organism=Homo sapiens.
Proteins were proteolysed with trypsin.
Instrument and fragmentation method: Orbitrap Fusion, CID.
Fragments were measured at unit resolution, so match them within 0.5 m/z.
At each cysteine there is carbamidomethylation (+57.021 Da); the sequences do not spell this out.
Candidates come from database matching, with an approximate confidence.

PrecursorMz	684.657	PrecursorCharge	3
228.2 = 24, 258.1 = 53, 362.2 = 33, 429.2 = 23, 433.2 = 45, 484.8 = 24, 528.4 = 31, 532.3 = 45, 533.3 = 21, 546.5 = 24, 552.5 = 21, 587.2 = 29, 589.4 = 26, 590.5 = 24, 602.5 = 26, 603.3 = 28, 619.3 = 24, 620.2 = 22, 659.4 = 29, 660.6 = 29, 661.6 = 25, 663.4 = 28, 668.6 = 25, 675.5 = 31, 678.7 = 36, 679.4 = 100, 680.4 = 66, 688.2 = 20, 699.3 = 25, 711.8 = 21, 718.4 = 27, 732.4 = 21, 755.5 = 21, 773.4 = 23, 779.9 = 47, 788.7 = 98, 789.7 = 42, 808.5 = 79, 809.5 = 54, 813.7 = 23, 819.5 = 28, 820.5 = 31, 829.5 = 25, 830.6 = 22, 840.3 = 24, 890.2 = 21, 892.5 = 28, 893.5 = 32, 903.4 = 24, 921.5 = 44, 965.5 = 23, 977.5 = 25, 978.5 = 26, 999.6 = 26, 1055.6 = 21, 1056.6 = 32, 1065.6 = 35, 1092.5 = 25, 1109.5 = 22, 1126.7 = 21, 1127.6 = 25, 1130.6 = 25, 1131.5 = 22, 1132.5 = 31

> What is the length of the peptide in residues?
Peptide length = 19 residues.

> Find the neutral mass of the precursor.
It comes to 2050.949 Da, via (m/z − 1.00728) × 3.

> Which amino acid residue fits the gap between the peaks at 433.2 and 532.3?
Gap of 99.1 observed, consistent with residue mass 99.1 for valine (V).

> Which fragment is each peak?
[(362.2, "y3 +NTK"), (433.2, "y4 +A"), (532.3, "y5 +V"), (679.4, "y6 +F"), (808.5, "y7 +E"), (921.5, "y8 +L"), (668.6, "y12++"), (711.8, "y13++ +S"), (755.5, "y14++ +S"), (258.1, "b2 +AW"), (699.3, "b7-H2O"), (678.7, "parent-H2O+++"), (533.3, "y5 isotope"), (809.5, "y7 isotope")]

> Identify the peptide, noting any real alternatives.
{"AWVEGSSPDSDLEFVANTK": "very high, 99%"}

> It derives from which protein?
Centriole and centriolar satellite protein OFD1 (OFD1, O75665), residues 614 to 632.

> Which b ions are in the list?
b2.

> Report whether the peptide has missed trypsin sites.
No, none.